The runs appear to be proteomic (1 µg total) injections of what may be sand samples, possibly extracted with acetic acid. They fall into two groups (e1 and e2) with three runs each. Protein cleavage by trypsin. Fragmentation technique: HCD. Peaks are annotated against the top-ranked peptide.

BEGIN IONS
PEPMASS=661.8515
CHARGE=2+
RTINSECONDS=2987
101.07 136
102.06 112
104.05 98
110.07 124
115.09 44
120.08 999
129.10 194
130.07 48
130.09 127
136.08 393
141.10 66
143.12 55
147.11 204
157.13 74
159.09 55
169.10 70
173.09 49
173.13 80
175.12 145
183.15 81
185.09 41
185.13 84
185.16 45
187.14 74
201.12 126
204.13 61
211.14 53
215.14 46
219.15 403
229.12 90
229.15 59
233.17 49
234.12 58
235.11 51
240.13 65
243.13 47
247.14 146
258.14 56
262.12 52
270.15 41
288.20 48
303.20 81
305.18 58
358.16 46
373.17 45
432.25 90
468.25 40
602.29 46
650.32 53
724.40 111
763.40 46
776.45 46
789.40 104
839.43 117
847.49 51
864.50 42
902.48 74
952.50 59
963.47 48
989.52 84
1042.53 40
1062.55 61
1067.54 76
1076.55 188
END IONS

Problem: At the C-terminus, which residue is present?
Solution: Lysine, written K.

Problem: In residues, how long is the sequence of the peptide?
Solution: The peptide is 12 residues long.

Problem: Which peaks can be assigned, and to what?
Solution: 147.11 -> y1 | 303.20 -> y3 | 432.25 -> y4 | 789.40 -> y7 | 902.48 -> y8 | 989.52 -> y9 | 1076.55 -> y10 | 247.14 -> b2 | 129.10 -> y1-H2O | 130.09 -> y1-NH3 | 229.15 -> y2-NH3 | 219.15 -> a2 | 358.16 -> internal-LED | 102.06 -> immonium E | 120.08 -> immonium F

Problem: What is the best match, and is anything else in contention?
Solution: VFSSLEDIEGVK
Reliability: 0.90
Alternatives: -

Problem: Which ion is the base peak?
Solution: The ion observed at m/z 120.08 is immonium F. It represents the immonium ion of phenylalanine.

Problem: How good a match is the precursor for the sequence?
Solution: A theoretical m/z of 661.8456 puts the error at +9.0 ppm.